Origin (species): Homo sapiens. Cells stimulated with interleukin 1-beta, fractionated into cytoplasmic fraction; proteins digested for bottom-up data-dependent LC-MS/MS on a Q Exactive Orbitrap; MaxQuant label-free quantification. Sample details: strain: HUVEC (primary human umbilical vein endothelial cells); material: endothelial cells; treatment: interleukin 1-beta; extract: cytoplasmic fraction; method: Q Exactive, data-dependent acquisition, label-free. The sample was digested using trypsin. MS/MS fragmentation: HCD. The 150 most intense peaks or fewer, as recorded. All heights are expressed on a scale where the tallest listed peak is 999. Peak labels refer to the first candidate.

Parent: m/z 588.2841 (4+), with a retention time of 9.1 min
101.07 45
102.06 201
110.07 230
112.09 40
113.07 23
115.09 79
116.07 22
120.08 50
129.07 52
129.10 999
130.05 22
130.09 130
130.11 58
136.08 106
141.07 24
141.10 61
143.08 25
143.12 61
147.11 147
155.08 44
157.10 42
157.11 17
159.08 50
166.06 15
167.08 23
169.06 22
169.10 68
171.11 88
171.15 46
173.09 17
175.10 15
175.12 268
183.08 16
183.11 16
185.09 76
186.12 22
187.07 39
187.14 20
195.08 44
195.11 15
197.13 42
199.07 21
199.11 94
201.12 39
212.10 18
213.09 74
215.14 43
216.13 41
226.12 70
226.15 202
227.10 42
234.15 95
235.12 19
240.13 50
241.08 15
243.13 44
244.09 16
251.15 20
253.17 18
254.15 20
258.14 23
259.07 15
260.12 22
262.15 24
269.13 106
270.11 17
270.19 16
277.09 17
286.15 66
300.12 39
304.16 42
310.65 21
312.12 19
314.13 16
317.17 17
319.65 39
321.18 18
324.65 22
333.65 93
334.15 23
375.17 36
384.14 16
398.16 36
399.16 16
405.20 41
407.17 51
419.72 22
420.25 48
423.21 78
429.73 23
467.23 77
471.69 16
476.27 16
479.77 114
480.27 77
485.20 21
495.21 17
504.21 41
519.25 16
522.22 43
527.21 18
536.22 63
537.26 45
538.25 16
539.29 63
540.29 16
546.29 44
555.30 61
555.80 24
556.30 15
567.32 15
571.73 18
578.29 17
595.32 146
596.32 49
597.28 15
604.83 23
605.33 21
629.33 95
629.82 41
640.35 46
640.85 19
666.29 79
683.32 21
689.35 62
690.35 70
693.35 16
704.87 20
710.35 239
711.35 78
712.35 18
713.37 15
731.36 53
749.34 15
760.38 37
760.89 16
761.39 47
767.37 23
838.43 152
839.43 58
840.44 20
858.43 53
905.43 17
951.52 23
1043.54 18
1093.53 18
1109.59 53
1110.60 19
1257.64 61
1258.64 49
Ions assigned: 102.06 is a1; 110.07 is H immonium; 112.09 is R-NH3 immonium; 136.08 is Y immonium; 157.11 is y1-H2O; 175.12 is y1; 199.11 is y4^3+; 212.10 is b3^2+; 240.13 is internal VGT-H2O; 258.14 is internal VGT; 260.12 is b4-H2O^2+; 269.13 is b4^2+; 286.15 is b2; 304.16 is y2; 324.65 is b5-H2O^2+; 333.65 is b5^2+; 334.15 is b5^2+ M+1; 398.16 is b6-H2O^2+; 405.20 is b3-H2O; 407.17 is b6^2+; 419.72 is y6^2+; 423.21 is b3; 467.23 is y3; 471.69 is b7^2+; 476.27 is y7^2+; 519.25 is b4-H2O; 527.21 is b8-H2O^2+; 536.22 is b8^2+; 537.26 is b4; 546.29 is y9-H2O^2+; 555.30 is y9^2+; 555.80 is y9^2+ M+1; 556.30 is y9^2+ M+2; 571.73 is b9^2+; 578.29 is y4-NH3; 595.32 is y4; 596.32 is y4 M+1; 604.83 is y10^2+; 605.33 is y10^2+ M+1; 640.35 is y11^2+; 640.85 is y11^2+ M+1; 666.29 is b5; 704.87 is y12^2+; 710.35 is y5; 711.35 is y5 M+1; 712.35 is y5 M+2; 749.34 is b6-CH4SO; 760.38 is y13-H2O^2+; 760.89 is y13-H2O^2+ M+1; 838.43 is y6; 839.43 is y6 M+1; 951.52 is y7; 1109.59 is y9
What it could be:
1) ERHNEM[Oxidation]EEAVGTIKDKYER	almost certain
Elemental formula: C97H156N30O36S | Theoretical neutral mass: 2349.1019 Da | Precursor mass error: +2.3 ppm | Matched intensity: 40% | Bond coverage: 16 of 18 | Organism: Homo sapiens | Neutral mass: 2349.107 Da